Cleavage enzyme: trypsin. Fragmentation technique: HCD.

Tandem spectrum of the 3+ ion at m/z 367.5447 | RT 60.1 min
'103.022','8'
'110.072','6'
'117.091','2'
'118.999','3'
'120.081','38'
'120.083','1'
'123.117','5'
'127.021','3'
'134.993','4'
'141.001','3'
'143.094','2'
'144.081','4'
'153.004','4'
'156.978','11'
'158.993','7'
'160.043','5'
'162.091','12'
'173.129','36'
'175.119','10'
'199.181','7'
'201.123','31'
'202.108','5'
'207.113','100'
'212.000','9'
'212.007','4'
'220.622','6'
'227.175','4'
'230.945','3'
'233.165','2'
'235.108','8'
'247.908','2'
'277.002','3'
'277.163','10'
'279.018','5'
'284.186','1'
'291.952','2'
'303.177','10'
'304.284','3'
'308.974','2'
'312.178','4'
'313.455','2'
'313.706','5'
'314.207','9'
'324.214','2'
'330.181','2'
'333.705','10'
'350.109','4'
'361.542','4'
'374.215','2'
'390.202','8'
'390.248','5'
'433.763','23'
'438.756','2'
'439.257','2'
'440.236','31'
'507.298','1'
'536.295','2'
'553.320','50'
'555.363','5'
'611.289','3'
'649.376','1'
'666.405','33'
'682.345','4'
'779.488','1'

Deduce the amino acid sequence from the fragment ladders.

Precursor at m/z 367.5447 and 3+, hence neutral mass 1099.612 Da.

With water plus a proton (19.018) as the starting point, the y ladder from the C-terminus reads:
y1 175.119: +156.101 = R
y2 303.177: +128.058 = Q
y3 440.236: +137.059 = H
y4 553.320: +113.084 = L/I
y5 666.405: +113.085 = L/I
y6 779.488: +113.083 = L/I
Spacing between the final y ion and MH+: 321.13 = an unassigned stretch

These steps get as far as [gap 321.13]LLLHQR, leaving the gaps open. Read L as L or I.

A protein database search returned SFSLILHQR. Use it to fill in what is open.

SFS accounts for the 321.13 gap (calc. 321.132).
Calculated mass 1099.614 Da; observed 1099.612 Da.

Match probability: 0.99
What each peak is:
ion	m/z
imm H	110.072
imm F	120.081
internal SL-28	173.129
y1	175.119
internal LI-28	199.181
internal SL	201.123
a2	207.113
y3^2	220.622
internal LI	227.175
b2	235.108
y4^2	277.163
y2	303.177
internal SLI	314.207
y5^2	333.705
precursor-18^3	361.542
y6^2	390.248
y7^2	433.763
y3	440.236
y8^2	507.298
y4-17	536.295
y4	553.320
y5-17	649.376
y5	666.405
y6	779.488